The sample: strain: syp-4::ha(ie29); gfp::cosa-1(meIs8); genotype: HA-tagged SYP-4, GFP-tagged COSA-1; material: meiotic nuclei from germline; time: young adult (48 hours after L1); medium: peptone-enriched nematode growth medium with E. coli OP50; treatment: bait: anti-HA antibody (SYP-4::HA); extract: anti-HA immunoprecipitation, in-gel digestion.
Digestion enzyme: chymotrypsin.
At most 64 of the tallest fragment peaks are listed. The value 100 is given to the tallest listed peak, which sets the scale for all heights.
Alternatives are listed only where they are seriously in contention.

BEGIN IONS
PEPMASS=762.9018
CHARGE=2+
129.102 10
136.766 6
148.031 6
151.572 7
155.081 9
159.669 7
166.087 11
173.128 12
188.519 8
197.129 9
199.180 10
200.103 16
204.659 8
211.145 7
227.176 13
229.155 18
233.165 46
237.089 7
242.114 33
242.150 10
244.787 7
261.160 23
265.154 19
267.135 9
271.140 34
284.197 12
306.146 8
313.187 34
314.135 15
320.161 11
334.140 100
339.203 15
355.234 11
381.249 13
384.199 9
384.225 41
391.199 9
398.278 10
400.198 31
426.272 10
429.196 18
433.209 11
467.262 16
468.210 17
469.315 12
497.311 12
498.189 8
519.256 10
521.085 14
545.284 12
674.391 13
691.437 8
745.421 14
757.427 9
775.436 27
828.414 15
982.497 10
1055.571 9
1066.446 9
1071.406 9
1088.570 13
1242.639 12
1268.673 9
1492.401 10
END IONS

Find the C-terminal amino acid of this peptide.
Phenylalanine, F.

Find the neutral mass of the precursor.
M = (m/z − 1.00728) × 2 = 1523.789 Da.

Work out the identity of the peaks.
- y(1), 166.087
- a(2), 233.165
- b(2), 261.160
- y(2), 265.154
- b(4), 433.209
- b(6), 674.391
- b(7)-18, 757.427
- b(7), 775.436
- b(10), 1088.570
- b(12)-18, 1242.639

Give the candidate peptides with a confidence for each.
{"LFGDKITPTDATVF": "confident, 99%"}

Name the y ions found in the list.
y1 and y2.

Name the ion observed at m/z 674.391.
m/z 674.391 represents b(6), namely the first 6 residues (LFGDKI), charge 1+.

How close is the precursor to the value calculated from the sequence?
The calculated m/z comes out at 762.9009, for an error of +1.2 ppm.

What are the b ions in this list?
b2, b4, b6, b7 and b10.